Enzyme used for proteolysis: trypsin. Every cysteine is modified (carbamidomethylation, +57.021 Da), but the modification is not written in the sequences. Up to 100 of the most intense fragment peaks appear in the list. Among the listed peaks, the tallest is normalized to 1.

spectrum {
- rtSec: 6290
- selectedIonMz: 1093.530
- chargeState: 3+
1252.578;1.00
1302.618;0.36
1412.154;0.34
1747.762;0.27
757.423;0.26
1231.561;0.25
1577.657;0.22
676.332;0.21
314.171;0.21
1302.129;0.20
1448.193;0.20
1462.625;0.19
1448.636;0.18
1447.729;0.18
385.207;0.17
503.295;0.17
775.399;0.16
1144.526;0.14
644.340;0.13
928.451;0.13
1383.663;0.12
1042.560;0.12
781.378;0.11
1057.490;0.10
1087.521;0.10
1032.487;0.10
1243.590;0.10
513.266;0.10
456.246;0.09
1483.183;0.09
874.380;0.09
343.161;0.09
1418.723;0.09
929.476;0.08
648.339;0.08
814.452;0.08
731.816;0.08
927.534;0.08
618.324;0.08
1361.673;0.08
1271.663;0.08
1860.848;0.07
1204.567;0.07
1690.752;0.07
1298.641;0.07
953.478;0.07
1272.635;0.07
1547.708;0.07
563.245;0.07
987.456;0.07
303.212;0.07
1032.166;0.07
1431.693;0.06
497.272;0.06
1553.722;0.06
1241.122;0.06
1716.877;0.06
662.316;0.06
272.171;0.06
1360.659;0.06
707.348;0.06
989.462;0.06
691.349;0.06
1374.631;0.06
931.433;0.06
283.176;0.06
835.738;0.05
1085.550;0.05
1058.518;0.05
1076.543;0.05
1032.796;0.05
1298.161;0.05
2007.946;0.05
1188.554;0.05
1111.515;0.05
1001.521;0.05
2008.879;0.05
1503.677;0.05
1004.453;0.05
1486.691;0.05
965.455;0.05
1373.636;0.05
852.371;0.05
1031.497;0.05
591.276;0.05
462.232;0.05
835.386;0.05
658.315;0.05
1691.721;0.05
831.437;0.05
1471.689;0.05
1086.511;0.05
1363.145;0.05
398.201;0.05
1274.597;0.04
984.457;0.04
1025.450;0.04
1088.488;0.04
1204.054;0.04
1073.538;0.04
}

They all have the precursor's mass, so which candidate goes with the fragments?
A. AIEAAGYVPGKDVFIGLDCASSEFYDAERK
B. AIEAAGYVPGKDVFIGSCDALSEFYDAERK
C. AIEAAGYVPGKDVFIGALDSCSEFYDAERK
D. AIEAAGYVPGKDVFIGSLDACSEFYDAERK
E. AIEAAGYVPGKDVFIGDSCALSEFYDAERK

A; AIEAAGYVPGKDVFIGLDCASSEFYDAERK. Looking at matched b and y ions, we get 35 for A, 30 for B, 30 for C, 30 for D and 30 for E.

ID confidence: very strong
Peak identities:
mz,ion
303.21,y2
503.30,y4
618.32,y5
781.38,y6
928.45,y7
1057.49,y8
1144.53,y9
1231.56,y10
1302.62,y11
1462.63,y12
731.82,y12²⁺
1577.66,y13
1690.75,y14
1747.76,y15
874.38,y15²⁺
1860.85,y16
2007.95,y17
1004.45,y17²⁺
1111.52,y19²⁺
1204.05,y21²⁺
1252.58,y22²⁺
1302.13,y23²⁺
1383.66,y24²⁺
1412.15,y25²⁺
1483.18,y27²⁺
1547.71,y28²⁺
314.17,b3
385.21,b4
456.25,b5
513.27,b6
676.33,b7
775.40,b8
929.48,b10
1271.66,b13
1418.72,b14
1243.59,y22-H2O²⁺
1374.63,y24-H2O²⁺
658.32,b7-H2O
648.34,a7
1087.52,precursor-H2O³⁺
283.18,internal PGK
398.20,internal PGKD
497.27,internal PGKDV
644.34,internal PGKDVF